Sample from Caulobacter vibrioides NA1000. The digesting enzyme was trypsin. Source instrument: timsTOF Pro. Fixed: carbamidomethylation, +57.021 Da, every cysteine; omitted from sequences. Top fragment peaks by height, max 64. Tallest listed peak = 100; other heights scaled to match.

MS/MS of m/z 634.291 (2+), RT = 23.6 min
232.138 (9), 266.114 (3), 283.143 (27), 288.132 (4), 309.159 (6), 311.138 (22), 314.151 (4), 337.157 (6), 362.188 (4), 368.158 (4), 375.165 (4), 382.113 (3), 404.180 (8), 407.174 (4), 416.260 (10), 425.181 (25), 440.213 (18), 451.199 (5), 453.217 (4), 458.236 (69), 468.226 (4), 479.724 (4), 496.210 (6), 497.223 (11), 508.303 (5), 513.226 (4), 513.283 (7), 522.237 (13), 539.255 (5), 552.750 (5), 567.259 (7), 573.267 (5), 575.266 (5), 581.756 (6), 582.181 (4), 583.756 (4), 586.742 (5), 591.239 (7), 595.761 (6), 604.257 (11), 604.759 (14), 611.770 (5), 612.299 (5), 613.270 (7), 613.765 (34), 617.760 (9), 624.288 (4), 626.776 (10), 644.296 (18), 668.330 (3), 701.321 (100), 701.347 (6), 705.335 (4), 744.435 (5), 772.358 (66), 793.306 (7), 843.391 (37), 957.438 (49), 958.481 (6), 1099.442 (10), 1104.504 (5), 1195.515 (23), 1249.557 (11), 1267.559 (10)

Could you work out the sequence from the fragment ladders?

The precursor has m/z 634.291 and charge 2+, which gives a neutral mass of 1266.567 Da.

From the C-terminus, the y series, with water plus one proton (19.018) as its origin:
y2 232.138: +213.120 = tentatively G + R, or N + V, order unknown
y4 458.236: +226.098 = tentatively E + P, order unknown
y5 573.267: +115.031 = D
y6 644.296: +71.029 = A
y7 701.321: +57.025 = G
y8 772.358: +71.037 = A
y9 843.391: +71.033 = A
y10 957.438: +114.047 = N
y11 1104.504: +147.066 = F
Intact peptide (MH+) less the final y ion: 163.07 = Y

From the N-terminus, the b series, with one proton (1.007) as its origin:
b2 311.138: +310.131 = tentatively F + Y, order unknown
b3 425.181: +114.043 = N
b4 496.210: +71.029 = A
b5 567.259: +71.049 = A
b6 624.288: +57.029 = G

So far the sequence reads YFNAAGAD(226.098 Da)(213.120 Da), with masses in place of the unread parts.

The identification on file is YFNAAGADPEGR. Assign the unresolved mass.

- PE: calculated 226.095, observed 226.098
- GR: calculated 213.123, observed 213.120
Peptide mass: 1266.563 Da (calculated).

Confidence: firm, 99%
Fragment matches:
701.321  y7
458.236  y4
772.358  y8
957.438  y10
843.391  y9
283.143  a2
425.181  b3
311.138  b2
644.296  y6
232.138  y2
793.306  b8-NH3
567.259  b5
496.210  b4
552.750  y11++
1104.504  y11
573.267  y5
624.288  b6
407.174  b3-H2O
468.226  a4